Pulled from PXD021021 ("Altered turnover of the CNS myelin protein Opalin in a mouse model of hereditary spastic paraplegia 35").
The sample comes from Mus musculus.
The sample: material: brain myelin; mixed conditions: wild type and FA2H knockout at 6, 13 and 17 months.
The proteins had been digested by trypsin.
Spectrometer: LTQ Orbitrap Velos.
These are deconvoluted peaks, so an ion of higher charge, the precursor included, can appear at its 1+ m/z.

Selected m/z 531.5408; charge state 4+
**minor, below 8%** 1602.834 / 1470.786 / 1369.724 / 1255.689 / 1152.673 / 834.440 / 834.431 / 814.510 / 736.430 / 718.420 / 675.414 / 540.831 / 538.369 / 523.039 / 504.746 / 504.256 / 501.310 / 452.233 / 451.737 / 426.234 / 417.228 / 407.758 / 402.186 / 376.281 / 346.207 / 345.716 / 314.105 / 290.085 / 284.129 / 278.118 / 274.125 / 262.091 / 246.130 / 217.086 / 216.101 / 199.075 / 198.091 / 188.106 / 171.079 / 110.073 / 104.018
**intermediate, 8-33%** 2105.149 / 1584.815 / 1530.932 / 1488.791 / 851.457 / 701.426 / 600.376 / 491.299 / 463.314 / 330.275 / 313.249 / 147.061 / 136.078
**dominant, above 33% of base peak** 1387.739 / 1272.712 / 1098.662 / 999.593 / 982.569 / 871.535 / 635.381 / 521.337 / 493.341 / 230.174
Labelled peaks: y1 +K(tmt) 376.281; y2 +S 463.314; y3 +H 600.376; y4 +T 701.426; y5 +L 814.510; y5^2 407.758; y6 +G 871.535; y7 +Q 999.593; y8 +V 1098.662; y9 +C(pam) 1272.712; y10 +D 1387.739; y11 +T 1488.791; y12 +N 1602.834; b2 +K(tmt)Y 521.337; b3 +N 635.381; b4 +T 736.430; b5 +D 851.457; b5^2 426.234; y7-NH3 982.569; y7-H2O^2 491.299; y8-H2O^2 540.831; y9-NH3 1255.689; y10-H2O 1369.724; y11-H2O 1470.786; y12-H2O 1584.815; b4-H2O 718.420; b5-NH3 834.431; b5-H2O^2 417.228; b6-H2O^2 504.256; b6-NH3^2 504.746; a1 330.275; a2 493.341; internal NT-CO 188.106; internal NT-H2O 198.091; internal TD-H2O 199.075; internal NT 216.101; internal TD 217.086; internal C(pam)V-CO 246.130; internal DC(pam)-CO 262.091; internal C(pam)V 274.125; internal YN 278.118; internal DC(pam) 290.085; internal C(pam)VQ 402.186; H immonium 110.073; Y immonium 136.078; tag ion 230.174
Leading candidate: K(tmt)YNTDC(pam)VQGLTHSK(tmt)
Conf.: probable, 95%
Monoisotopic mass: 2122.1247 Da
Precursor mass error: +4.4 ppm
Matched intensity: 88%
Bonds covered: 12 of 13
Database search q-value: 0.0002
Source protein: Sodium/potassium-transporting ATPase subunit alpha-3 (Atp1a3, Q6PIC6)
Protein's organism: Mus musculus
Observed mass: 2122.134 Da
Order not fixed by the main ion series: K1-Y2